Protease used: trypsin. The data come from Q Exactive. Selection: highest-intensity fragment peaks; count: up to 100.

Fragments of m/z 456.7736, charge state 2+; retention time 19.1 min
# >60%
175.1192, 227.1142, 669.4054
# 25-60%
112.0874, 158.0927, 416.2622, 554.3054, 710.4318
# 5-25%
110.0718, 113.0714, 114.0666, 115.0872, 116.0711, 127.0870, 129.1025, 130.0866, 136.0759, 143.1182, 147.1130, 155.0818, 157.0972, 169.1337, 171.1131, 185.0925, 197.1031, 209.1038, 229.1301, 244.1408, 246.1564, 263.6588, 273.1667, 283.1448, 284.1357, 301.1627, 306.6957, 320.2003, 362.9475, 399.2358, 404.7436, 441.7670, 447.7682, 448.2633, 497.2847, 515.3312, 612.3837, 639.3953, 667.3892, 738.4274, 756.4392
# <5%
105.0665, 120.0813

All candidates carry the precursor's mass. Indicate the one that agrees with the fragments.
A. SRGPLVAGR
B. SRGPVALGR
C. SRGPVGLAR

SRGPVGLAR, choice C. Count the b and y ions that match: 8 for A, 10 for B and 13 for C.

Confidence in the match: 0.99
Identified fragments: 112.0874 is Imm-R-NH3 | 127.0870 is int. GP-CO | 129.1025 is int. VG-CO | 143.1182 is int. GL-CO | 155.0818 is int. GP | 157.0972 is int. VG | 158.0927 is y_1-NH3 | 171.1131 is int. GL | 175.1192 is y_1 | 227.1142 is b_2-NH3 | 229.1301 is y_2-NH3 | 244.1408 is b_2 | 246.1564 is y_2 | 273.1667 is a_3 | 284.1357 is b_3-NH3 | 301.1627 is b_3 | 306.6957 is y_6 2+ | 399.2358 is y_4-NH3 | 404.7436 is y_8-NH3 2+ | 416.2622 is y_4 | 447.7682 is precursor-H2O 2+ | 448.2633 is precursor-NH3 2+ | 497.2847 is b_5 | 515.3312 is y_5 | 554.3054 is b_6 | 612.3837 is y_6 | 639.3953 is a_7 | 667.3892 is b_7 | 669.4054 is y_7 | 710.4318 is a_8 | 738.4274 is b_8